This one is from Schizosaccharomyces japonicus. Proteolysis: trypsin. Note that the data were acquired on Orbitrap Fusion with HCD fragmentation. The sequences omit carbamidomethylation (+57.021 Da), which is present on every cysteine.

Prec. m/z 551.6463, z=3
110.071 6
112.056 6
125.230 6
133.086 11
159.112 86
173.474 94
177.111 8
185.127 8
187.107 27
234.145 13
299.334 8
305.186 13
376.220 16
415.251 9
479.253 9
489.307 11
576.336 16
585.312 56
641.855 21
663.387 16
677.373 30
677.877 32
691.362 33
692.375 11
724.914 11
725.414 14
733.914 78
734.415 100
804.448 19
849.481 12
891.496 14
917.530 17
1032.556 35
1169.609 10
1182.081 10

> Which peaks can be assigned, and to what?
110.071 is immonium H, 159.112 is a2, 185.127 is int. IA, 187.107 is b2, 234.145 is y2, 305.186 is y3, 376.220 is y4, 489.307 is y5, 576.336 is y6, 585.312 is y11²⁺, 641.855 is y12²⁺, 677.373 is y13²⁺, 677.877 is y13²⁺ isotope, 691.362 is y7, 724.914 is y14-H2O²⁺, 725.414 is y14-H2O²⁺ isotope, 733.914 is y14²⁺, 734.415 is y14²⁺ isotope, 804.448 is y8, 849.481 is b8, 917.530 is y9, 1032.556 is y10, 1169.609 is y11

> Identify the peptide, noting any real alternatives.
SVIALHDLLDSLAASK [0.99]

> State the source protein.
19S proteasome regulatory subunit Rpn8 (rpn8, B6JWI6), residues 205 to 220.

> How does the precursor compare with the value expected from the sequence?
+1.6 ppm, based on a calculated m/z of 551.6454.

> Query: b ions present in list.
b2 and b8.